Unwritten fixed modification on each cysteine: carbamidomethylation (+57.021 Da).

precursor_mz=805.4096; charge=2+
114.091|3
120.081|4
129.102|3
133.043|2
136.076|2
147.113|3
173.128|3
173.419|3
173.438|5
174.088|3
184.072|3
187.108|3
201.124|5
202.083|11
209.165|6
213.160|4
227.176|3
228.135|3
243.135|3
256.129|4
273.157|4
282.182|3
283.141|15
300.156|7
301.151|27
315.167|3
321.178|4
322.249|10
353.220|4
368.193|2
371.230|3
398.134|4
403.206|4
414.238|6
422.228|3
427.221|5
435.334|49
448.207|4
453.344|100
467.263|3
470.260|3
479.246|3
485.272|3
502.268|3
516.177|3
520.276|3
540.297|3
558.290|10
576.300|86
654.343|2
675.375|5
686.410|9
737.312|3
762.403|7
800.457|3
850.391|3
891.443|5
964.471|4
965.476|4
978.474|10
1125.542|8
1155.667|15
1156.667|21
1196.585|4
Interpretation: NSVLAFSESVPGTSSK
Estimated confidence: 0.99
Mods: none
Formula: C69H112N18O26
Error: +3.2 ppm
Intensity explained: 44%
Bonds covered: 13 of 15
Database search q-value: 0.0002
Protein's organism: Arabidopsis thaliana
Neutral mass: 1608.805 Da
Stretches of unproven order: N1-S2
Identified fragments: 120.08 [imm. F] | 129.10 [y1-H2O] | 147.11 [y1] | 174.09 [a2] | 184.07 [b2-H2O] | 187.11 [int(SV)] | 202.08 [b2] | 213.16 [int(VL)] | 256.13 [int(PGT)] | 273.16 [a3] | 283.14 [b3-H2O] | 301.15 [b3] | 321.18 [y3] | 371.23 [int(SVLA)] | 414.24 [b4] | 422.23 [y4] | 467.26 [b5-H2O] | 479.25 [y5] | 485.27 [b5] | 558.29 [y6-H2O] | 576.30 [y6] | 675.38 [y7] | 762.40 [y8] | 891.44 [y9] | 978.47 [y10] | 1125.54 [y11] | 1196.59 [y12]

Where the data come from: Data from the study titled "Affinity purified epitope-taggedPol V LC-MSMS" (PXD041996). This one is from Arabidopsis thaliana. Peptides were generated by digestion with trypsin. The peptide ions were fragmented by HCD; the mass spectrometer was Q Exactive.